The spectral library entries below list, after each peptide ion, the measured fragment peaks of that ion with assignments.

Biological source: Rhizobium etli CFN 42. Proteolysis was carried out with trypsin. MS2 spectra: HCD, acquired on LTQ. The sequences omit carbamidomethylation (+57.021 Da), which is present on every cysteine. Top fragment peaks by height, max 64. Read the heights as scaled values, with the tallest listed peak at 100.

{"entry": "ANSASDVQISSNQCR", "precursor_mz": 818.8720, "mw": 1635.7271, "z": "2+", "mz": [129.111, 159.076, 175.119, 178.258, 178.268, 186.087, 199.072, 246.157, 246.593, 255.109, 273.120, 299.136, 301.116, 308.136, 312.179, 326.146, 327.129, 335.150, 339.505, 343.126, 353.109, 361.136, 373.176, 428.263, 431.190, 432.258, 442.193, 446.225, 452.243, 455.226, 463.210, 510.195, 526.263, 528.205, 546.216, 546.382, 547.385, 551.487, 553.232, 577.252, 628.262, 645.287, 662.413, 664.287, 751.317, 754.387, 755.441, 800.502, 801.411, 801.487, 864.400, 864.488, 874.129, 893.731, 974.447, 975.436, 992.459, 1091.529, 1206.558, 1252.268, 1276.570, 1293.587, 1364.618, 1451.663], "int": [8, 3, 35, 59, 87, 12, 2, 8, 2, 24, 18, 4, 4, 3, 33, 12, 4, 5, 2, 4, 2, 8, 3, 3, 3, 5, 3, 3, 3, 12, 2, 3, 3, 3, 4, 12, 29, 2, 4, 9, 5, 3, 8, 23, 100, 3, 52, 2, 4, 4, 70, 4, 3, 3, 4, 13, 100, 35, 27, 3, 5, 55, 5, 5], "annotation": ["", "SA internal", "y1", "", "", "b2", "", "", "", "b3-H2O", "b3", "", "", "", "", "b4-H2O", "b4-NH3", "y2", "", "", "", "SASD internal", "ASDV internal", "", "b5", "", "", "", "", "", "y3", "", "", "b6-H2O", "b6", "", "", "", "", "y4", "b7-NH3", "b7", "", "y5", "y6", "", "", "", "", "", "y7", "", "", "", "y8-H2O", "y8-NH3", "y8", "y9", "y10", "", "y11-NH3", "y11", "y12", "y13"]}
Estimated confidence: 0.99

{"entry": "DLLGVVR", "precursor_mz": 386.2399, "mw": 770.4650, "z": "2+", "mz": [110.071, 112.087, 113.107, 115.087, 116.071, 120.081, 129.110, 130.065, 132.081, 141.103, 142.098, 143.118, 156.102, 157.097, 158.093, 159.092, 170.060, 171.113, 175.119, 178.257, 178.267, 183.113, 183.149, 184.097, 187.087, 199.181, 201.124, 201.132, 211.145, 219.077, 227.155, 229.119, 236.648, 245.125, 256.166, 257.161, 262.151, 270.182, 272.176, 274.188, 287.216, 300.171, 315.203, 325.142, 341.255, 358.208, 373.256, 375.236, 412.257, 413.251, 430.278, 454.278, 455.261, 472.288, 526.334, 543.362, 658.368, 666.429], "int": [2, 1, 1, 1, 1, 1, 7, 1, 4, 38, 2, 2, 2, 1, 4, 7, 2, 2, 24, 2, 8, 7, 7, 2, 11, 2, 100, 2, 4, 3, 2, 21, 13, 3, 1, 10, 6, 3, 19, 4, 1, 7, 1, 1, 1, 2, 5, 8, 1, 3, 70, 5, 6, 93, 3, 71, 3, 1], "annotation": ["", "Imm-R-NH3", "", "", "", "", "", "", "", "", "", "LG-CO internal", "", "GV internal", "y1-NH3", "", "", "LG internal", "y1", "", "", "", "", "", "", "", "a2", "", "", "", "", "b2", "", "", "GVV internal", "y2-NH3", "", "LGV internal", "", "y2", "", "", "", "", "", "", "y3", "", "", "y4-NH3", "y4", "", "", "", "y5-NH3", "y5", "", ""]}
Estimated confidence: 0.98

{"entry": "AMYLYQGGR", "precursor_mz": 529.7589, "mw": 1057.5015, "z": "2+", "mz": [110.072, 127.087, 129.111, 136.076, 143.118, 165.055, 169.134, 171.113, 175.090, 175.119, 178.260, 178.270, 182.082, 183.150, 197.129, 203.085, 209.104, 211.145, 232.141, 239.103, 245.170, 249.160, 264.677, 267.117, 277.155, 289.162, 290.646, 292.129, 295.112, 321.128, 366.149, 400.194, 417.221, 428.719, 440.221, 450.760, 451.239, 464.733, 479.231, 489.946, 495.949, 496.283, 496.617, 512.292, 527.343, 536.821, 537.321, 545.248, 547.248, 563.259, 580.285, 594.835, 618.376, 637.850, 638.351, 693.369, 694.892, 743.419, 775.455, 814.480, 839.407, 856.433, 888.537, 987.471], "int": [4, 33, 7, 51, 4, 2, 3, 2, 45, 5, 7, 2, 4, 11, 3, 26, 3, 2, 2, 2, 2, 23, 2, 5, 11, 14, 3, 3, 3, 7, 24, 4, 21, 3, 2, 2, 2, 2, 5, 2, 16, 12, 3, 2, 2, 4, 10, 2, 2, 3, 100, 3, 3, 10, 33, 64, 19, 9, 3, 2, 2, 94, 2, 2], "annotation": ["", "", "", "Imm-Y", "", "", "", "", "a2", "y1", "", "", "", "", "", "b2", "", "", "y2", "", "", "YL-CO internal", "", "MY-CO internal", "YL internal", "y3", "y5(2+)", "YQ internal", "MY internal", "", "b3", "y4-NH3", "y4", "y7(2+)", "YLY internal", "", "a4", "", "b4", "", "", "", "", "", "", "", "", "", "", "y5-NH3", "y5", "", "", "", "", "y6", "", "", "", "", "y7-NH3", "y7", "", "y8"]}
Estimated confidence: 0.99

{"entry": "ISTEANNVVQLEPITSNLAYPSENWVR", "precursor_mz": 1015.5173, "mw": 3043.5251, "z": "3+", "mz": [129.111, 175.120, 178.262, 183.150, 191.159, 211.145, 228.135, 243.135, 259.093, 312.193, 314.172, 330.131, 347.257, 365.219, 393.214, 401.168, 411.225, 443.215, 443.307, 444.224, 522.258, 540.268, 574.311, 611.306, 615.350, 616.432, 626.353, 651.300, 669.312, 671.423, 682.340, 722.337, 740.348, 742.460, 790.385, 793.376, 811.386, 829.407, 855.545, 887.440, 928.477, 940.428, 954.613, 988.552, 1025.650, 1050.503, 1056.536, 1121.541, 1154.697, 1169.619, 1211.716, 1234.628, 1268.738, 1298.664, 1329.720, 1348.670, 1386.749, 1415.805, 1435.702, 1473.787, 1487.762, 1536.752, 1588.931, 1746.890], "int": [33, 16, 21, 10, 6, 7, 6, 6, 7, 8, 6, 11, 9, 25, 21, 6, 14, 9, 8, 7, 33, 17, 6, 9, 6, 7, 9, 26, 14, 8, 7, 25, 26, 13, 6, 13, 36, 9, 16, 100, 7, 25, 9, 12, 15, 47, 7, 53, 6, 6, 15, 9, 48, 9, 7, 7, 8, 54, 8, 9, 6, 7, 23, 6], "annotation": ["", "y1", "", "", "", "", "", "", "", "PIT internal", "", "", "", "", "", "", "", "", "", "y7(2+)", "", "", "y4", "", "", "", "PITSNL internal", "", "", "", "", "", "", "", "y6", "", "", "b8", "", "y7", "b9", "", "", "", "", "y8", "b10", "y9", "", "b11", "", "y10", "", "b12", "", "y11", "", "", "y12", "", "", "y13", "", "y15"]}
Estimated confidence: 0.99

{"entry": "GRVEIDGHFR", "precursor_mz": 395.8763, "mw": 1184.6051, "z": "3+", "mz": [110.072, 120.081, 129.111, 136.076, 146.137, 157.134, 158.093, 167.093, 175.120, 178.259, 185.129, 195.088, 197.104, 197.129, 199.181, 201.124, 207.627, 214.130, 217.138, 217.175, 229.119, 230.128, 241.120, 245.170, 258.638, 264.170, 285.204, 305.162, 313.199, 316.152, 322.188, 344.238, 375.236, 389.873, 403.231, 409.718, 414.247, 418.724, 442.243, 446.274, 459.246, 504.279, 516.269, 527.332, 545.342, 546.301, 555.327, 561.357, 562.359, 563.361, 572.353, 598.369, 605.327, 613.286, 614.275, 616.380, 619.319, 631.297, 658.353, 659.391, 670.354, 676.364, 676.441, 727.375], "int": [34, 7, 80, 6, 9, 13, 7, 7, 50, 5, 7, 13, 13, 5, 10, 6, 6, 15, 10, 55, 6, 42, 10, 26, 39, 5, 7, 8, 14, 9, 70, 13, 13, 14, 6, 12, 22, 6, 98, 41, 16, 8, 47, 8, 100, 17, 15, 6, 16, 24, 6, 7, 31, 6, 5, 61, 5, 43, 6, 7, 37, 18, 5, 23], "annotation": ["Imm-H", "Imm-F", "", "", "", "", "y1-NH3", "GH-CO internal", "y1", "", "", "GH internal", "b2-NH3", "", "", "VE-CO internal", "", "b2", "", "", "VE internal", "y3(2+)", "", "", "y4(2+)", "", "a3", "y2-NH3", "b3", "y5(2+)", "y2", "", "", "precursor-H2O(3+)", "", "", "a4", "", "b4", "", "y3", "", "y4", "a5", "", "", "b5", "", "", "", "", "", "", "y5-H2O", "y5-NH3", "", "", "y5", "", "", "b6", "", "", "b7"]}
Estimated confidence: 0.99